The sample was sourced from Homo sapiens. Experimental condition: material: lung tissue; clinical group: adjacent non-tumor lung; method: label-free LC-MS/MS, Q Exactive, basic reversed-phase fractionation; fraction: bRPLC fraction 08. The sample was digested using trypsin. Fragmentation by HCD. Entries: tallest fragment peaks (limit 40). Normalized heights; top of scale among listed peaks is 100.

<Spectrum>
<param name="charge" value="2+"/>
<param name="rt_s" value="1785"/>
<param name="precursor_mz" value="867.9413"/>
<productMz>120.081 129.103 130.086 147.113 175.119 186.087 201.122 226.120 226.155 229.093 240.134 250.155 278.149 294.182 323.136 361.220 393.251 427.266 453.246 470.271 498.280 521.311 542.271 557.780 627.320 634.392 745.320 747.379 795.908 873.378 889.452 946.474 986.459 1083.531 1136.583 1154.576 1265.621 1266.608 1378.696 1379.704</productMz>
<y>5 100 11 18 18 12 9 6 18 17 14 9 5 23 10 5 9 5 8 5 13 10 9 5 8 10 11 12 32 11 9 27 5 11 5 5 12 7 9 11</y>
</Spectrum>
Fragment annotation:
y1: 147.113
y2: 294.182
y3: 393.251
y4: 521.311
y5: 634.392
y9: 1136.583
y10: 1265.621
y11: 1378.696
b2: 229.093
b4: 470.271
y1-H2O: 129.103
y1-NH3: 130.086
b4-NH3: 453.246
internal-YHLQ: 542.271
Imm-F: 120.081
y11 M+1: 1379.704
Call: [Carbamyl]-GQKLEDSYHLQVFK
Match confidence: confident, 99%
Alternatives: none in contention
Molecular formula: C78H119N21O24; Calculated monoisotopic mass: 1733.8737 Da; Share of listed intensity explained: 50%; Bond coverage: 9 of 13; Source protein: Spectrin alpha chain, erythrocytic 1 (SPTA1, P02549); Residues: 46-59; Species: Homo sapiens; Order not shown by the fragments: G1-Q2, D6-H9